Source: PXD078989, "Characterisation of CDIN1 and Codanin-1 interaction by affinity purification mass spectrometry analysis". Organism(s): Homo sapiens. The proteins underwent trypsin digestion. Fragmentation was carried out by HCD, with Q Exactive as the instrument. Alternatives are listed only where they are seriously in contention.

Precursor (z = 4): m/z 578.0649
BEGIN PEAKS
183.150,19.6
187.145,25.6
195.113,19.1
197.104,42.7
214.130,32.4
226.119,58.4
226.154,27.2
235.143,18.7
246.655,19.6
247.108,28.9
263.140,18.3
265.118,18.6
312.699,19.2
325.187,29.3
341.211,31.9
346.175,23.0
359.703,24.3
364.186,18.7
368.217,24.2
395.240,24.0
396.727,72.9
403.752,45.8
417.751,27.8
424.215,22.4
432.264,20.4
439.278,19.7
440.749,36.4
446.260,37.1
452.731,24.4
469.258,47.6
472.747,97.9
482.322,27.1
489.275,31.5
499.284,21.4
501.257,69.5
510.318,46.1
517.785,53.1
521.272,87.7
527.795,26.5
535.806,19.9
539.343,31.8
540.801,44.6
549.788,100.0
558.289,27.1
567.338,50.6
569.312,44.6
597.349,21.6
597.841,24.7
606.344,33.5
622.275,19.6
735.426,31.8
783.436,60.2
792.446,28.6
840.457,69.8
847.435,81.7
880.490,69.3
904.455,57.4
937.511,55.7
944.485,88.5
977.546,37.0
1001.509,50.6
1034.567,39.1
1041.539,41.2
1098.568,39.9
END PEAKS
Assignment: GRPKAPQVYTIPPPK(cam)EQM(ox)AK, 60%
Neutral mass: 2308.230 Da
Ion assignments: 197.104 is b2-NH3, 214.130 is b2, 246.655 is b5-H2O^2+, 325.187 is int PQV, 346.175 is int VYT-H2O, 359.703 is b7-NH3^2+, 364.186 is int VYT, 368.217 is b7^2+, 417.751 is b8^2+, 439.278 is b4, 452.731 is y7^2+, 469.258 is y8-CH4SO^2+, 482.322 is a5, 499.284 is b9^2+, 501.257 is y8^2+, 510.318 is b5, 517.785 is y9-CH4SO^2+, 540.801 is b10-H2O^2+, 549.788 is y9^2+, 558.289 is y5-CH4SO, 597.349 is b11-H2O^2+, 597.841 is b11-NH3^2+, 606.344 is b11^2+, 735.426 is b7, 840.457 is y7-CH4SO, 904.455 is y7, 937.511 is y8-CH4SO, 1001.509 is y8, 1034.567 is y9-CH4SO, 1098.568 is y9